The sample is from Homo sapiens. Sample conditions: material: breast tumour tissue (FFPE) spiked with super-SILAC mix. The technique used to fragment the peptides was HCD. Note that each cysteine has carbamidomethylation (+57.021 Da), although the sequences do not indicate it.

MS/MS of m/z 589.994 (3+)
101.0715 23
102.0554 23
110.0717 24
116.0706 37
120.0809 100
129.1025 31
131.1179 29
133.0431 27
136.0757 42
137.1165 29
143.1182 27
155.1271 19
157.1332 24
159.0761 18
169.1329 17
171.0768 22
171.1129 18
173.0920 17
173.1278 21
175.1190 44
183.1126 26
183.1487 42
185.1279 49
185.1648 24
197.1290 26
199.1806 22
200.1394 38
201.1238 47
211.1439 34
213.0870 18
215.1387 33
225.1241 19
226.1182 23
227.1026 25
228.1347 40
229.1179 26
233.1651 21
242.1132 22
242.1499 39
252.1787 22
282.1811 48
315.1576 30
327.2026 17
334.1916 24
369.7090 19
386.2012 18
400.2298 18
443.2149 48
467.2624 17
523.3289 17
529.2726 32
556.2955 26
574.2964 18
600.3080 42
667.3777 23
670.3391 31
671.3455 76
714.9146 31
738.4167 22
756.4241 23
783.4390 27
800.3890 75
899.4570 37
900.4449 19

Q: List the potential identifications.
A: QVVSAVTALVEAAERQP, probability 95%

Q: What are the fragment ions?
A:
y6 671.3455
y7 800.3890
y5 600.3080
b2 228.1347
a2 200.1394
y8 899.4570
y1 116.0706
y4 529.2726
y2-NH3 227.1026
b7-H2O 667.3777
imm(E) 102.0554
a1 101.0715
y2-H2O 226.1182
b8 756.4241
b8-H2O 738.4167
y3 400.2298
b3 327.2026
b5-H2O 467.2624